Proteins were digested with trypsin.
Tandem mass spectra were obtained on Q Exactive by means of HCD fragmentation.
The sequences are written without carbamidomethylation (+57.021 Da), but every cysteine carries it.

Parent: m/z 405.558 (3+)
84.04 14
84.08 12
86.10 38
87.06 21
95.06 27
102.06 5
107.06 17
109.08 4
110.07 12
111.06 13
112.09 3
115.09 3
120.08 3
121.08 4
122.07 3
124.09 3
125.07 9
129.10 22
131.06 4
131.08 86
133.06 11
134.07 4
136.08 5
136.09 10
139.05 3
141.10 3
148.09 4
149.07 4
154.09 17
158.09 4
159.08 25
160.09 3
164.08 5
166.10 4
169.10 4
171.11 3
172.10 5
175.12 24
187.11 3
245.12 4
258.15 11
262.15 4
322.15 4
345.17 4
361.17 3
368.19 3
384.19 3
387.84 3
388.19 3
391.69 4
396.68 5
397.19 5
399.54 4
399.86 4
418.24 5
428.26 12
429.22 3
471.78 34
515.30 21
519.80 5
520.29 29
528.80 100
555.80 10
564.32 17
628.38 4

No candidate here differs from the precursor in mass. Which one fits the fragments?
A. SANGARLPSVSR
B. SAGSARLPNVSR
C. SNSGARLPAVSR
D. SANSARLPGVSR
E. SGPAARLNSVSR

Option D. Per candidate, the matched b and y ions number 6 for A, 5 for B, 3 for C, 11 for D and 4 for E.

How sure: 99%
Assignments: 528.80 = y10++; 131.08 = a2; 86.10 = imm. L/I; 471.78 = y9++; 520.29 = y10-NH3++; 159.08 = b2; 175.12 = y1; 87.06 = imm. N; 515.30 = y5; 564.32 = y11++; 428.26 = y8++; 258.15 = y5++; 555.80 = y11-NH3++; 418.24 = y4; 519.80 = y10-H2O++; 262.15 = y2; 158.09 = y1-NH3; 628.38 = y6; 245.12 = a3; 169.10 = int VS-H2O; 429.22 = int NSAR; 187.11 = int VS; 112.09 = imm. R-NH3